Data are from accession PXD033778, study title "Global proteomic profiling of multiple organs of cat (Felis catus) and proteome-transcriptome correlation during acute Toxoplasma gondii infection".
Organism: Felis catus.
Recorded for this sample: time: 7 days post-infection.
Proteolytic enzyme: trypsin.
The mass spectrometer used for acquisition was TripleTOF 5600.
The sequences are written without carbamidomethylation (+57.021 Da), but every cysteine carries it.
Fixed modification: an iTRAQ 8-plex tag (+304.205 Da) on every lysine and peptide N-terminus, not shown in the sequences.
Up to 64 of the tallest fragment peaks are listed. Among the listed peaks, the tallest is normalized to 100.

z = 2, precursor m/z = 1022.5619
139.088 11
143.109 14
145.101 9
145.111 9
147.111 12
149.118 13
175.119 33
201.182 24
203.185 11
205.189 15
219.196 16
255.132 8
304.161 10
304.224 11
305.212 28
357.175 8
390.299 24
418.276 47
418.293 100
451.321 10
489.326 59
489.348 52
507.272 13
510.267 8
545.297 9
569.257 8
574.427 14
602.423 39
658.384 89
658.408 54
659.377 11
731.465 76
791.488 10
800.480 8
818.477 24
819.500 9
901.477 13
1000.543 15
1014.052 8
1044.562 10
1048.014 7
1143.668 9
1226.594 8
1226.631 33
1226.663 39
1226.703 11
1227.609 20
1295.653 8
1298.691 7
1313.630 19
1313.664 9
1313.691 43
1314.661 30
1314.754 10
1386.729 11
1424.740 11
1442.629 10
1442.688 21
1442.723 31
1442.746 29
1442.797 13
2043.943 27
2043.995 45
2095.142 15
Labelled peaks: 418.293: b(1) | 658.384: y(5) | 731.465: b(4) | 489.326: b(2) | 602.423: b(3) | 175.119: y(1) | 1226.631: y(10) | 1442.723: y(12) | 305.212: whole tag | 390.299: a(1) | 818.477: b(5) | 1000.543: y(8) | 574.427: a(3) | 901.477: y(7) | 1386.729: b(10) | 304.161: y(2) | 1313.664: y(11) | 545.297: y(4) | 1143.668: b(8) | 357.175: internal-EVQ | 800.480: b(5)-18 | 1295.653: y(11)-18 | 569.257: internal-PEVQD | 1014.052: p-17^2+
Possible sequences:
#1 LALESPEVQDLQLER: 99%
Chemical formula: C82[13C]7H150N23[15N]O30
Explained intensity: 47%
Bond coverage: 11 of 14
Source protein: VPS37 C-terminal domain-containing protein (VPS37C, A0ABI8AQ08)
Residues: 89-103
Measured neutral mass: 2043.109 Da
Stretches of unproven order: P6-E7, Q9-D10, Q12-L13